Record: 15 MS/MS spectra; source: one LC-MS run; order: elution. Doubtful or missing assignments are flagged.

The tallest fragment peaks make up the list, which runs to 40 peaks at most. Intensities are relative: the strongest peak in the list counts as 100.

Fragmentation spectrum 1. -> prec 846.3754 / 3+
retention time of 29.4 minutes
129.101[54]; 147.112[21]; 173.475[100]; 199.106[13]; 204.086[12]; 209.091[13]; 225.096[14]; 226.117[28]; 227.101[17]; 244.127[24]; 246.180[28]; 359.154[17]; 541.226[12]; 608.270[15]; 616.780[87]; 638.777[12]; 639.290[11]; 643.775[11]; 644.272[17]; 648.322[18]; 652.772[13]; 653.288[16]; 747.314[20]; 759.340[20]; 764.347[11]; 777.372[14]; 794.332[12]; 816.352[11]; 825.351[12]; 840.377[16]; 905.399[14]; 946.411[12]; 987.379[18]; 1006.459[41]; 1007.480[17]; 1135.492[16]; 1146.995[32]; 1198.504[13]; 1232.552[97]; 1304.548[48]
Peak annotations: y1 at 147.112, y2 at 246.180, y6 at 648.322, y9 at 1006.459, y10 at 1135.492, y11 at 1232.552, y11^2 at 616.780, y21^2 at 1146.995, b2 at 244.127, b3 at 359.154, b7 at 747.314, b12 at 1304.548, b12^2 at 652.772, b15^2 at 816.352, y1-H2O at 129.101, y7-NH3 at 759.340, y11-NH3^2 at 608.270, b2-H2O at 226.117, b2-NH3 at 227.101, b12-H2O^2 at 643.775, b12-NH3^2 at 644.272
Suggested sequence: DKDSSDVKDENAPETEQGTEDVK at M+1, 90%
PTMs: none; Explained intensity: 65%; Backbone bonds with an ion: 10 of 22; Stretches of unproven order: D1-K2, S4-V7, K8-A12, E16-Q17, G18-D21

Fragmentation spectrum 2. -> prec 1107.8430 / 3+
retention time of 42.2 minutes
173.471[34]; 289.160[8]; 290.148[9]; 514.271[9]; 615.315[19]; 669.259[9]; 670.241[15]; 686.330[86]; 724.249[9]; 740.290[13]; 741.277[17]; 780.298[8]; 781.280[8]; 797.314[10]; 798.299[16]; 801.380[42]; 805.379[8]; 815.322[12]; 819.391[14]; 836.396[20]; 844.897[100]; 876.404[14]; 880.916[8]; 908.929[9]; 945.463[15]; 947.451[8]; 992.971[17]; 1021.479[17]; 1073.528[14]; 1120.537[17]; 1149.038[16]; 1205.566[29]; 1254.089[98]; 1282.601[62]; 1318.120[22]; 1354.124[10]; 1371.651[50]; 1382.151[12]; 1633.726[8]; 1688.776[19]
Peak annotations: no ion series assigned
Suggested sequence: unidentified

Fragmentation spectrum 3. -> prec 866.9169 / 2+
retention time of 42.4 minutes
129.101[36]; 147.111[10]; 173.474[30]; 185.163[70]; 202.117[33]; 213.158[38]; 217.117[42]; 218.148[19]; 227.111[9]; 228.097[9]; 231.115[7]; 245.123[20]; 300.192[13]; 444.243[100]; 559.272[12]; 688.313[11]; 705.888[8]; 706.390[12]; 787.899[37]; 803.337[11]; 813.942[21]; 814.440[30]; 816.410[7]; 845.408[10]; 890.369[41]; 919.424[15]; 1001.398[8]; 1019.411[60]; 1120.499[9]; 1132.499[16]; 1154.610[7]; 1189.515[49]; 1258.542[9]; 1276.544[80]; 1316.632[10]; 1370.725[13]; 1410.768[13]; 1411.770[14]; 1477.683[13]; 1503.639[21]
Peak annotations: y1 at 147.111, y2 at 218.148, y4 at 444.243, y5 at 559.272, y6 at 688.313, y7 at 803.337, y8 at 890.369, y9 at 1019.411, y10 at 1132.499, y11 at 1189.515, y12 at 1276.544, b2 at 213.158, b3 at 300.192, y1-H2O at 129.101, y9-H2O at 1001.398, y12-H2O at 1258.542, a2 at 185.163
Suggested sequence: IVSRSGIESDEDPEAK at M+1, 90%
PTMs: none; Explained intensity: 60%; Backbone bonds with an ion: 13 of 15; Stretches of unproven order: I1-V2, P13-E14

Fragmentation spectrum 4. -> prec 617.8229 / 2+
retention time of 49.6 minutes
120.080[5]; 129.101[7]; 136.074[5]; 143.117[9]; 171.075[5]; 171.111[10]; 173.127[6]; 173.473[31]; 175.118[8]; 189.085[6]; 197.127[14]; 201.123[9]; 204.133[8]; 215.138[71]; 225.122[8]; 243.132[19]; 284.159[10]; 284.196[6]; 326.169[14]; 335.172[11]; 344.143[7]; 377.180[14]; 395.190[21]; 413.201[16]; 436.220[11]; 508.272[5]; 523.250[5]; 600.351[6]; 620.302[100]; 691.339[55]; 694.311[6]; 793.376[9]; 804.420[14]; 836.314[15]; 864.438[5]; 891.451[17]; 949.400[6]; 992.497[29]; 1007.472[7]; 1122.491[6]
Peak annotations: y2 at 335.172, y3 at 436.220, y4 at 523.250, y5 at 620.302, y6 at 691.339, y7 at 804.420, y8 at 891.451, y9 at 992.497, b2 at 243.132, y1-H2O at 129.101, b2-H2O at 225.122, b3-H2O at 326.169, b4-H2O at 413.201, a2 at 215.138, internal-TS-H2O at 171.075, internal-SL-CO at 173.127, internal-TS at 189.085, internal-SL at 201.123
Suggested sequence: EITSLAPSTM(+57.02)K, 65% or EITSLAPSTMK(+57.02), 10%

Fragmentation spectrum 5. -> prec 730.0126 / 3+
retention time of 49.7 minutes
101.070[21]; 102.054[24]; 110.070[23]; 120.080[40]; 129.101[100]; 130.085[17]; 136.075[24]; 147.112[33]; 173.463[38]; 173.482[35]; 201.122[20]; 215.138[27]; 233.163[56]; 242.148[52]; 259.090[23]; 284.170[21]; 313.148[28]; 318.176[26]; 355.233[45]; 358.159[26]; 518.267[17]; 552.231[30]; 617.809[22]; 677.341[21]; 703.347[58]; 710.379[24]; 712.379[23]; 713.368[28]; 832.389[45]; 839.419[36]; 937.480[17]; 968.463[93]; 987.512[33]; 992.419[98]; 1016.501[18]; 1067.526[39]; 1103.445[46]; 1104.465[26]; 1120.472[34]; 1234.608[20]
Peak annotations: y1 at 147.112, y2 at 284.170, y4 at 518.267, y6 at 703.347, y7 at 832.389, y8 at 992.419, y9 at 1120.472, b6 at 710.379, b7 at 839.419, b8 at 968.463, b9 at 1067.526, y1-H2O at 129.101, y1-NH3 at 130.085, y9-NH3 at 1103.445, y9-NH3^2 at 552.231, internal-TV at 201.122, internal-EE at 259.090, internal-EEV at 358.159, imm(Q) at 101.070, imm(E) at 102.054, imm(H) at 110.070, imm(F) at 120.080, imm(Y) at 136.075
Suggested sequence: KTVYFAEEVQC(+57.02)EGQSFHK at M+1, 99%
PTMs: carbamidomethylation on C11; Explained intensity: 63%; Backbone bonds with an ion: 10 of 17; Stretches of unproven order: K1-A6, G13-Q14, S15-F16

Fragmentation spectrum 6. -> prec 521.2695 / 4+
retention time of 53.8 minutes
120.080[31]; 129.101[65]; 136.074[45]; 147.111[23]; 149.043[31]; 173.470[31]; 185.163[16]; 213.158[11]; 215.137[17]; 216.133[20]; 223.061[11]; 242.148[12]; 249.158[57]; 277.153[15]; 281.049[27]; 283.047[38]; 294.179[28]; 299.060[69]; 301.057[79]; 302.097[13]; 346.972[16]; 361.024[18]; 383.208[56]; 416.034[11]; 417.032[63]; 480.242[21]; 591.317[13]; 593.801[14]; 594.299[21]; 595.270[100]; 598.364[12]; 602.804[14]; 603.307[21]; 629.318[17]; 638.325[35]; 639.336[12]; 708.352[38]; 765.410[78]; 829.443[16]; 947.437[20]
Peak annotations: y1 at 147.111, y2 at 294.179, y4 at 480.242, y5 at 595.270, y6 at 708.352, b5^2 at 249.158, b11^2 at 602.804, b12^2 at 638.325, y1-H2O at 129.101, y2-NH3 at 277.153, b11-H2O^2 at 593.801, b11-NH3^2 at 594.299, b12-H2O^2 at 629.318, internal-N(+0.98)GE at 302.097, imm(F) at 120.080
Suggested sequence: ISKPAPHWEGTAVIN(+0.98)GEFK, 90%
PTMs: deamidation on N15; Error: -4.5 ppm; Explained intensity: 40%; Backbone bonds with an ion: 8 of 18; Stretches of unproven order: I1-A5, P6-T11, G16-E17

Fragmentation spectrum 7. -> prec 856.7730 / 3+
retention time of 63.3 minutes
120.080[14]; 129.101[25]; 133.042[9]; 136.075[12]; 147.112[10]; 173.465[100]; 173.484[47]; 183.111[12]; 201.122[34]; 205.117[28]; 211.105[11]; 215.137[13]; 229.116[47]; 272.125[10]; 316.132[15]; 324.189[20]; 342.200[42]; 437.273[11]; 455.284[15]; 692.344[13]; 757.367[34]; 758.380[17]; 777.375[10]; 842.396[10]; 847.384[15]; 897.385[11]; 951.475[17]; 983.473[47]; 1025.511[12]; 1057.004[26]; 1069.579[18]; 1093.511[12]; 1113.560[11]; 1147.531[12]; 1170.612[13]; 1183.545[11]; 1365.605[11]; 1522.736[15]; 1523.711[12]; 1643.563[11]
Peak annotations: y2 at 205.117, y8 at 757.367, y15 at 1522.736, y19^2 at 983.473, y20^2 at 1057.004, y21^2 at 1113.560, b2 at 229.116, b3 at 342.200, b4 at 455.284, y19-CH4SO^2 at 951.475, b2-H2O at 211.105, b3-H2O at 324.189, b4-H2O at 437.273, b12-NH3^2 at 692.344, a2 at 201.122, internal-PAM(+15.99) at 316.132, imm(F) at 120.080
Suggested sequence: EVLLFPAM(+15.99)KPEENKPAPPAEGTSV at M+1, 45% or EVLLFP(+15.99)AMKPEENKPAPPAEGTSV at M+1, 35%

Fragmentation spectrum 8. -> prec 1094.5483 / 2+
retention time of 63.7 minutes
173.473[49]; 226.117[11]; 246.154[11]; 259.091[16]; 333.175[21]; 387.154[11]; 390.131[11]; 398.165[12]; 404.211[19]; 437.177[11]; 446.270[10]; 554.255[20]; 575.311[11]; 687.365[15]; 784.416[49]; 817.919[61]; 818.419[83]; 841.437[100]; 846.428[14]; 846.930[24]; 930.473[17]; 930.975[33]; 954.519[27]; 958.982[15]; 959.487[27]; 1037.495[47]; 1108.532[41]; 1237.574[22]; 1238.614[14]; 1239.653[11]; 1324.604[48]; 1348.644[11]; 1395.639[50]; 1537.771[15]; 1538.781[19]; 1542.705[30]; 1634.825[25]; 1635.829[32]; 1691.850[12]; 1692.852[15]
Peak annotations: y3 at 333.175, y4 at 404.211, y7 at 687.365, y8 at 784.416, y9 at 841.437, y10 at 954.519, y16 at 1537.771, y17 at 1634.825, y17^2 at 817.919, y18 at 1691.850, y18^2 at 846.428, y20^2 at 930.473, y21^2 at 958.982, b7 at 554.255, internal-GPA at 226.117, y17^2 M+1 at 818.419, y18^2 M+1 at 846.930, y20^2 M+1 at 930.975, y21^2 M+1 at 959.487, y16 M+1 at 1538.781, y17 M+1 at 1635.829, y18 M+1 at 1692.852
Suggested sequence: GDVGPAGPP(+15.99)GENGLIGPP(+15.99)GLAGEK, 35%

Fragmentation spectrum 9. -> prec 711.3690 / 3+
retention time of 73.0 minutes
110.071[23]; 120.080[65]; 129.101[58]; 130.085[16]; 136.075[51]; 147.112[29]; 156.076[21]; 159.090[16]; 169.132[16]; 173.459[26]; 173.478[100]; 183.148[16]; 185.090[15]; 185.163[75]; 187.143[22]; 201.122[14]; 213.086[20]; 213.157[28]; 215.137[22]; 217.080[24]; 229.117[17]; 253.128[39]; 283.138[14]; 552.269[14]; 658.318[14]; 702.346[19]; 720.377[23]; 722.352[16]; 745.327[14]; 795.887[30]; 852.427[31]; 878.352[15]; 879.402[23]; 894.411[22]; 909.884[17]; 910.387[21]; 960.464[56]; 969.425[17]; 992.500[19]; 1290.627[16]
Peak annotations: y1 at 147.112, y12 at 1290.627, y15^2 at 795.887, y16^2 at 852.427, y18^2 at 960.464, b2 at 213.157, y1-H2O at 129.101, y1-NH3 at 130.085, a2 at 185.163
Suggested sequence: VISELN(+0.98)GKDINEVMNAGLSK, 85%
PTMs: deamidation on N6; Error: +1.0 ppm; Explained intensity: 31%; Backbone bonds with an ion: 5 of 19; Stretches of unproven order: V1-I2, S3-E4, N6-K8, D9-S19

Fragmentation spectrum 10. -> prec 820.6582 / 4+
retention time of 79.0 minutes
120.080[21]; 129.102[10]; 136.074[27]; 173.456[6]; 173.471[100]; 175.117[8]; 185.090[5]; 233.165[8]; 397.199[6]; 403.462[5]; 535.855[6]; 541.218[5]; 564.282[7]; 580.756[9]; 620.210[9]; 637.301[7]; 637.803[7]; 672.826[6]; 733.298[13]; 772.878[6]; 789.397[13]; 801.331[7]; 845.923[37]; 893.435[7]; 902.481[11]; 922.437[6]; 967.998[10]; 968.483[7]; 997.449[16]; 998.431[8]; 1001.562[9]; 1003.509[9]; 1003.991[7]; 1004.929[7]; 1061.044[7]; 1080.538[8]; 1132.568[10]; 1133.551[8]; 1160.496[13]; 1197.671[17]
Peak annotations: y15^2 at 845.923, y15^3 at 564.282, y16^2 at 902.481, y17^2 at 967.998, y18^2 at 1003.509, b2 at 185.090, b8 at 801.331, b10 at 997.449, b11 at 1160.496, y1-H2O at 129.102, y20-H2O^2 at 1132.568, imm(Y) at 136.074
Suggested sequence: SPEEGAETPVYLAMLPEGAKEPHGQLVWDK at M+1, 90%
PTMs: none; Explained intensity: 33%; Backbone bonds with an ion: 8 of 29; Stretches of unproven order: S1-P2, E3-T8, P9-V10, P16-K30

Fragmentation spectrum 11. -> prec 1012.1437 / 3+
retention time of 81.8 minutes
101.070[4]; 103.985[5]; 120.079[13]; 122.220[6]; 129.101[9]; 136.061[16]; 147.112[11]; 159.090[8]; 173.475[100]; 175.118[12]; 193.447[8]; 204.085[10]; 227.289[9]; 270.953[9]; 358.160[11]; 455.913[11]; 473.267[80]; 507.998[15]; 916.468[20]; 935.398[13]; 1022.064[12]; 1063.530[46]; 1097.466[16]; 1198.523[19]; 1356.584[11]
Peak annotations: y1 at 147.112, y5 at 473.267, y9 at 916.468, y10 at 1063.530, b9 at 1097.466, b10 at 1198.523, b12 at 1356.584, y1-H2O at 129.101, internal-LED at 358.160, imm(F) at 120.079, imm(W) at 159.090
Suggested sequence: KGDTVSC(+57.02)WYTGTLEDGTVFDTNIPASAK at M+1, 90%
PTMs: carbamidomethylation on C7; Explained intensity: 52%; Backbone bonds with an ion: 7 of 27; Stretches of unproven order: K1-Y9, G11-T12, L13-V18, D20-I23, P24-A27

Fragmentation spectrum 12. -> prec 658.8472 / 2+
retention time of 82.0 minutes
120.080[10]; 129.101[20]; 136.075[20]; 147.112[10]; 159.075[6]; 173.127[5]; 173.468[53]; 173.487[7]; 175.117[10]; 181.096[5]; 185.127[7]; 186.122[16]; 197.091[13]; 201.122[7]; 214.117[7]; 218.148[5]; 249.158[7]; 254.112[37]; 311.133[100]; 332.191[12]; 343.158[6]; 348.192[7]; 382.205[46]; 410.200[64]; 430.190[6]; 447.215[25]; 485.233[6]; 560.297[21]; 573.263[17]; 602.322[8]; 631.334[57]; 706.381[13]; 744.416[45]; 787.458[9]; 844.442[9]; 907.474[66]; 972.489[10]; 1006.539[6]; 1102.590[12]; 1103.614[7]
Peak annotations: y1 at 147.112, y2 at 218.148, y3 at 332.191, y4 at 447.215, y5 at 560.297, y6 at 631.334, y7 at 744.416, y8 at 907.474, y9 at 1006.539, b2 at 197.091, b3 at 254.112, b4 at 311.133, b5 at 410.200, b6 at 573.263, y1-H2O at 129.101, y2-NH3 at 201.122, y4-NH3 at 430.190, y11-H2O at 1102.590, a5 at 382.205, internal-LA at 185.127, internal-GGV at 214.117, internal-IDN at 343.158, internal-YLA at 348.192, imm(Y) at 136.075
Suggested sequence: VN(-17.03)GGVYLAIDNAK, 70%

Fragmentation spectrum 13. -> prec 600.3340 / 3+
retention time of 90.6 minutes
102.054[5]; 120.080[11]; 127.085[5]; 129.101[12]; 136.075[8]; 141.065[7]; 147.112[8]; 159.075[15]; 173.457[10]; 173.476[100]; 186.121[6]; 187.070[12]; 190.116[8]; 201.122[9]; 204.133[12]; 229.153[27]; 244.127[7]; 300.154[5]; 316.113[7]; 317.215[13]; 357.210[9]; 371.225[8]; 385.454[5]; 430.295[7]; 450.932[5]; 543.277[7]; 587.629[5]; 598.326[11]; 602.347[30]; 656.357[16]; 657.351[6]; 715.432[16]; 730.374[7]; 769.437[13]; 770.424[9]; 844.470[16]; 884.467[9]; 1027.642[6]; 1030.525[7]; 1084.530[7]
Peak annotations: y1 at 147.112, y2 at 204.133, y3 at 317.215, y4 at 430.295, y6 at 602.347, y7 at 715.432, y8 at 844.470, y10 at 1030.525, b2 at 187.070, b3 at 300.154, b5 at 543.277, b6 at 656.357, b7 at 769.437, b8 at 884.467, b10 at 1084.530, y1-H2O at 129.101, y2-H2O at 186.121, a2 at 159.075, internal-N(+0.98)AE at 316.113, internal-LKD at 357.210, internal-ELK at 371.225, imm(E) at 102.054
Suggested sequence: GELKDLLN(+0.98)AELGDILGK, 90%
PTMs: deamidation on N8; Error: +4.3 ppm; Explained intensity: 49%; Backbone bonds with an ion: 13 of 16; Stretches of unproven order: G1-E2, K4-D5, G12-D13

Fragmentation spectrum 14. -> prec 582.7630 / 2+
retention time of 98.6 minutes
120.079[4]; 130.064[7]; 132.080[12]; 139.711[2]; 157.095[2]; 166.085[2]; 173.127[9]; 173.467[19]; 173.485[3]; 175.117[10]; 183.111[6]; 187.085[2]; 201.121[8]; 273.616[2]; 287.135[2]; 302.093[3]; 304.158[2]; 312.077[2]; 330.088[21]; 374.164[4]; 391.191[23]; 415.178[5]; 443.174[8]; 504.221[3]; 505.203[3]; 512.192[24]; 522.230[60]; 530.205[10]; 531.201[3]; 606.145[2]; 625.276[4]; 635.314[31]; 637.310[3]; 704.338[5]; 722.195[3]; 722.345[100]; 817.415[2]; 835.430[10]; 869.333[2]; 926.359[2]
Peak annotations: y1 at 175.117, y2 at 304.158, y3 at 391.191, y4 at 522.230, y5 at 635.314, y6 at 722.345, y7 at 835.430, b2 at 330.088, b3 at 443.174, b4 at 530.205, y2-NH3 at 287.135, y3-NH3 at 374.164, y4-H2O at 504.221, y4-NH3 at 505.203, y6-H2O at 704.338, y7-H2O at 817.415, b2-H2O at 312.077, b4-H2O at 512.192, b5-H2O at 625.276, a2 at 302.093, a3 at 415.178, internal-IS-CO at 173.127, internal-IS-H2O at 183.111, internal-IS at 201.121
Suggested sequence: C(+39.99)WISIMSER, 75%

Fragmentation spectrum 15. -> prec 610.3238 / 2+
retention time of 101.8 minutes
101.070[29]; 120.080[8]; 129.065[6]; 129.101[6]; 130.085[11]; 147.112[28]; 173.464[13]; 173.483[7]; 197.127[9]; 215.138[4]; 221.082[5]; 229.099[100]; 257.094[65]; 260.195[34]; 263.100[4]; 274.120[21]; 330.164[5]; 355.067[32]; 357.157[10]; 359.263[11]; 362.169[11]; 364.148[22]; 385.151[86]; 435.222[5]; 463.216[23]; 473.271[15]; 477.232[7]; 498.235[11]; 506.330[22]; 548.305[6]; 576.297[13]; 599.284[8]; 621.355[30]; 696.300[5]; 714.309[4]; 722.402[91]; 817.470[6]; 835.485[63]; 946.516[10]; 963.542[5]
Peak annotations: y1 at 147.112, y2 at 260.195, y3 at 359.263, y4 at 506.330, y5 at 621.355, y6 at 722.402, y7 at 835.485, y8 at 946.516, b2 at 274.120, b3 at 385.151, b4 at 498.235, b5 at 599.284, b6 at 714.309, y1-H2O at 129.101, y1-NH3 at 130.085, y7-H2O at 817.470, b6-H2O at 696.300, a3 at 357.157, internal-LT-H2O at 197.127, internal-LT at 215.138, internal-DF at 263.100, internal-LTD at 330.164, internal-DFV at 362.169, internal-TDF at 364.148, internal-TDFV at 463.216, internal-LTDF at 477.232, imm(F) at 120.080
Suggested sequence: C(+57.02)LQ(-17.03)LTDFVIK, 65%

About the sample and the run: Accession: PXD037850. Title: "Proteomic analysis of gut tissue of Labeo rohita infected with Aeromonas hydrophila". This one is from Labeo rohita. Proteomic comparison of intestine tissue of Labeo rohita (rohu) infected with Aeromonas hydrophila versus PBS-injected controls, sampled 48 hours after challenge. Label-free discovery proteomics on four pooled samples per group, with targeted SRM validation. Sample conditions: material: intestine tissue; treatment: vehicle (PBS injection); time: 48 hours post infection. Enzyme: trypsin. Fragmentation: HCD; instrument: Orbitrap Fusion.